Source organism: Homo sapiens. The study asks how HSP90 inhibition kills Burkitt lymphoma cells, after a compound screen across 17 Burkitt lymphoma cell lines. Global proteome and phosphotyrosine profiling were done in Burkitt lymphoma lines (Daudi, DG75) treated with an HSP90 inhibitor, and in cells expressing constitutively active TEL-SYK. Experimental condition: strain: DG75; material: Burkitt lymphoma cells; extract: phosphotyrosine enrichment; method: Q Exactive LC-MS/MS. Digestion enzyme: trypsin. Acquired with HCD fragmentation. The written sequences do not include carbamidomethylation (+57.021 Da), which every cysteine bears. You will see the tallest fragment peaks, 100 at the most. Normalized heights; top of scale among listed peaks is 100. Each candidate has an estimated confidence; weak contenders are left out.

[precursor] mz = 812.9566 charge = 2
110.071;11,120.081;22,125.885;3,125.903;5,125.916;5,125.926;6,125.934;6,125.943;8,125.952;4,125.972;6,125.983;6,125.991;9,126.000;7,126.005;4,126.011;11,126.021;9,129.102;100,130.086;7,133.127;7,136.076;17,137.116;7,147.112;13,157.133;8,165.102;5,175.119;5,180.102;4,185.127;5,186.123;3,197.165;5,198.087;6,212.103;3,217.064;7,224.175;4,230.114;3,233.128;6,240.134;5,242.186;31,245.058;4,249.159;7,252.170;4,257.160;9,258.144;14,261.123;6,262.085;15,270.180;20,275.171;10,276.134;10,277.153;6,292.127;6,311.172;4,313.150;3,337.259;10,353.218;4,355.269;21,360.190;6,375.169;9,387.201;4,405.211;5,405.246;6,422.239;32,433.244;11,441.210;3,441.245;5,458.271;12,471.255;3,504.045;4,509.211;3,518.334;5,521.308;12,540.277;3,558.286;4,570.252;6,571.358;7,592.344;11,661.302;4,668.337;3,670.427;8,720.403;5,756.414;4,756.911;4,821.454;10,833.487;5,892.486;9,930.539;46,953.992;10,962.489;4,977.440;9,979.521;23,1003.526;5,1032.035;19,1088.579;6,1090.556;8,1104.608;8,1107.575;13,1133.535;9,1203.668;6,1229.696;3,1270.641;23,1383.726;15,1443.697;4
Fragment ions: 120.081: imm(F); 129.102: y1-18; 130.086: y1-17; 136.076: imm(Y); 147.112: y1; 224.175: b2-18; 242.186: b2; 257.160: y2-18; 258.144: y2-17; 275.171: y2; 337.259: b3-18; 355.269: b3; 405.211: y3-17; 405.246: int. KLY; 422.239: y3; 518.334: b4; 521.308: y4; 592.344: y5; 720.403: y6; 756.414: y13(2+); 756.911: y13(2+) 13C; 821.454: y7; 892.486: y8; 962.489: y9-17; 979.521: y9; 1090.556: y10-17; 1104.608: b10; 1107.575: y10; 1203.668: b11; 1270.641: y11; 1383.726: y12
Matches:
* LKLYQSATQAVFQK - confident, 99%
Molecular formula: C75H121N19O21 | Backbone bonds with an ion: 13 of 13 | From protein: Geranylgeranyl transferase type-2 subunit alpha (RABGGTA, Q92696) | Location: 25-38 | Protein's organism: Homo sapiens | Order taken from the database: none
Likely interfering peptide: M[Oxidation]NLGVGAYRDDNGKPYVLPSVR, 3+, precursor 813.08. Ions: 175.119: y1; 262.085: b2; 375.169: b3; 458.271: y4; 571.358: y5; 670.427: y6; 833.487: y7; 930.539: y8; 1229.696: y11